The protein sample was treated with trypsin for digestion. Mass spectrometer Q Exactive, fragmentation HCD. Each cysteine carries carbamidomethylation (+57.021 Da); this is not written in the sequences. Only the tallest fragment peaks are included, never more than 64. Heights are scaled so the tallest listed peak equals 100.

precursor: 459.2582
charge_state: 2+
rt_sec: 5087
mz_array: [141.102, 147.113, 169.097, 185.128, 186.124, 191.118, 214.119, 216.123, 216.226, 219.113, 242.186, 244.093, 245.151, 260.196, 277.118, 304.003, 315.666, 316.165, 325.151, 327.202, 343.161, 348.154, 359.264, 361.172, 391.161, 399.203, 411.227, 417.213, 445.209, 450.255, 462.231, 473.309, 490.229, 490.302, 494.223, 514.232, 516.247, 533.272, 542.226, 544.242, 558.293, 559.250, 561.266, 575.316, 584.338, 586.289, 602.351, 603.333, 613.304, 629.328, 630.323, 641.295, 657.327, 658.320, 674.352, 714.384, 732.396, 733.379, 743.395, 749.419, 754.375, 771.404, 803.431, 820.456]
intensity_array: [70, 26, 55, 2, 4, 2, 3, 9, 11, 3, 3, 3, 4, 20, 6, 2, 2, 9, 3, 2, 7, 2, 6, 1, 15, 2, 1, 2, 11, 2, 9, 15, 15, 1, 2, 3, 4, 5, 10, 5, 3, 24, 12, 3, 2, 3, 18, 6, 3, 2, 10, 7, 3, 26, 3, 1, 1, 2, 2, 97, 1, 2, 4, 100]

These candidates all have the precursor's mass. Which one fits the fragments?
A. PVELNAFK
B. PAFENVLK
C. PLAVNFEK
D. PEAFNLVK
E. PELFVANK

Answer B: PAFENVLK. Matched b and y ions stand at 3 for A, 13 for B, 3 for C, 7 for D and 3 for E.

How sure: almost certain
Assignments: 141.102 (a2+), 147.113 (y1+), 169.097 (b2+), 186.124 (NV-CO internal), 191.118 (AF-CO internal), 214.119 (NV internal), 219.113 (AF internal), 242.186 (y2-H2O+), 244.093 (EN internal), 260.196 (y2+), 277.118 (FE internal), 316.165 (b3+), 325.151 (ENV-H2O internal), 327.202 (NVL internal), 343.161 (ENV internal), 348.154 (AFE internal), 359.264 (y3+), 391.161 (FEN internal), 417.213 (a4+), 445.209 (b4+), 450.255 (parent-H2O++), 473.309 (y4+), 490.229 (FENV internal), 542.226 (b5-NH3+), 559.250 (b5+), 584.338 (y5-H2O+), 602.351 (y5+), 630.323 (a6+), 641.295 (b6-NH3+), 658.320 (b6+), 732.396 (y6-NH3+), 749.419 (y6+), 754.375 (b7-NH3+), 771.404 (b7+), 803.431 (y7-NH3+), 820.456 (y7+)